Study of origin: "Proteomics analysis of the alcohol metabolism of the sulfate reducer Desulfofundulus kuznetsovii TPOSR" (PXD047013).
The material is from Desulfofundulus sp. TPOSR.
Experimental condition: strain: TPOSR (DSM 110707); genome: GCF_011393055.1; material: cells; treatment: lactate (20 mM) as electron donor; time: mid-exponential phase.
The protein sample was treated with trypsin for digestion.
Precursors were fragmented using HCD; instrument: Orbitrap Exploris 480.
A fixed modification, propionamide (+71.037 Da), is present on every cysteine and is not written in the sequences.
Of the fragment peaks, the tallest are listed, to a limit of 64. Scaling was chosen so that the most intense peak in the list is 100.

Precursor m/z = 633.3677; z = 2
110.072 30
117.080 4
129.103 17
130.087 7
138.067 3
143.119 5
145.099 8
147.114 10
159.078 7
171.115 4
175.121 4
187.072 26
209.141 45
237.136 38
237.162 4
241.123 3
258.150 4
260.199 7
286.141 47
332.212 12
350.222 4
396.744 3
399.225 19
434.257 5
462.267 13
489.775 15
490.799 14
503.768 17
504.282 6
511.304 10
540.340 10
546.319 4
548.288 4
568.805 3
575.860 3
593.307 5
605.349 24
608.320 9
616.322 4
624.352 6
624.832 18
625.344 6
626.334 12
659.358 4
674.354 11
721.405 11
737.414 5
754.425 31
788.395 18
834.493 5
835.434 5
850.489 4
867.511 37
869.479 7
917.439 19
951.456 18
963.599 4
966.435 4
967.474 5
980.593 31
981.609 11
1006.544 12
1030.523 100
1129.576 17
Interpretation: DAVLIKDNHIK
Confidence: confident
Error: +5.5 ppm
Intensity explained: 46%
Cleavages seen: 10 of 10
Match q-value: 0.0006
Termini: one end was not made by the enzyme
Matched peaks: 147.114 (y1); 260.199 (y2); 511.304 (y4); 626.334 (y5); 754.425 (y6); 867.511 (y7); 434.257 (y7^2); 980.593 (y8); 490.799 (y8^2); 540.340 (y9^2); 575.860 (y10^2); 187.072 (b2); 286.141 (b3); 399.225 (b4); 869.479 (b8); 1006.544 (b9); 503.768 (b9^2); 129.103 (y1-H2O); 130.087 (y1-NH3); 608.320 (y5-H2O); 850.489 (y7-NH3); 737.414 (b7-H2O); 159.078 (a2); 258.150 (a3); 624.352 (precursor-H2O^2); 143.119 (int. AV-CO); 171.115 (int. AV); 110.072 (H immonium)